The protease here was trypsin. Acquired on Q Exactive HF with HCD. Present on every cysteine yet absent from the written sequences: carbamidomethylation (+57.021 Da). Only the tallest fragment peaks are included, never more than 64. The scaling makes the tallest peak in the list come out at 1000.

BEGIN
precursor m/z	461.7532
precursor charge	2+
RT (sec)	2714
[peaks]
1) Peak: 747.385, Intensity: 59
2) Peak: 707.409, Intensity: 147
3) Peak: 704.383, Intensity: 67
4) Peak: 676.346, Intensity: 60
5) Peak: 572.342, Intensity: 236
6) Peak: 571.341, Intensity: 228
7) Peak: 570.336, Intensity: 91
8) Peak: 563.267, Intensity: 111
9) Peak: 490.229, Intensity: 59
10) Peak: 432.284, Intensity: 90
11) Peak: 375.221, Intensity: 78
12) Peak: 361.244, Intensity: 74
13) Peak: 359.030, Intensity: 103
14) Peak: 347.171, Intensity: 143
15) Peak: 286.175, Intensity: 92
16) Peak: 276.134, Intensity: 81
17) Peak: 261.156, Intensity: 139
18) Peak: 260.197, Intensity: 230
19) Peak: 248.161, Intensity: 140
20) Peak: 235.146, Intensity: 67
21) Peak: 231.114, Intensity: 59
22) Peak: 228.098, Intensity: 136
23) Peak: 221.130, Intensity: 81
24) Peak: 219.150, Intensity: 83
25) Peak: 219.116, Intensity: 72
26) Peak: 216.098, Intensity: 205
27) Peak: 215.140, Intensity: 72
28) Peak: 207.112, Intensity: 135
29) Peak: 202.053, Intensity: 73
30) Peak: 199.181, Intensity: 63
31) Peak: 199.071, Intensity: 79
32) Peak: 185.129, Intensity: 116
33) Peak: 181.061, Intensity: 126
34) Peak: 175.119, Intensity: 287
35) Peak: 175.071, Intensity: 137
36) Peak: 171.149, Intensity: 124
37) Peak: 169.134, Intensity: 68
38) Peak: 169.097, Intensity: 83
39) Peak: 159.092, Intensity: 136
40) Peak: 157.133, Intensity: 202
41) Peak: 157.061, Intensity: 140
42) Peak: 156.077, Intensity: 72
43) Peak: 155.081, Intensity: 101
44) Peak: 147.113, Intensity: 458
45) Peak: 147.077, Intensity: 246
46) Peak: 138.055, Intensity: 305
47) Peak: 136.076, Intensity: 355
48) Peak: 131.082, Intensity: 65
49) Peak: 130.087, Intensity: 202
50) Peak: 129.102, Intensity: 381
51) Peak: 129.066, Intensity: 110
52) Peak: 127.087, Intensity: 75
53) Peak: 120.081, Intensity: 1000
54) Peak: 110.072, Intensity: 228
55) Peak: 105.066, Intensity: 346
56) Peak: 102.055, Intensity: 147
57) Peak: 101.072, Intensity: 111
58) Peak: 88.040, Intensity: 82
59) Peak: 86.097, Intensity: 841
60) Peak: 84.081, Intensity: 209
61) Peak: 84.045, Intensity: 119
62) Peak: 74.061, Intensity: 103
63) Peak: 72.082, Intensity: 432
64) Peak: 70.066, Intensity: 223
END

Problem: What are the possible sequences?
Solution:
1) SQFQALTK | 0.95

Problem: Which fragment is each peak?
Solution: y1 147.113, y2 248.161, y3 361.244, y4 432.284, y6 707.409, b2 216.098, y1-H2O 129.102, y1-NH3 130.087, b2-NH3 199.071, internal ALT 286.175, internal FQA 347.171, imm T 74.061, imm Q-NH3 84.045, imm K-NH3 84.081, imm L/I 86.097, imm Q 101.072, imm F 120.081

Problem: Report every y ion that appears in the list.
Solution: y1, y2, y3, y4 and y6.

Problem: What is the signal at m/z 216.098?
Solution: The ion observed at m/z 216.098 is b2. It represents the first 2 residues (SQ), charge 1+.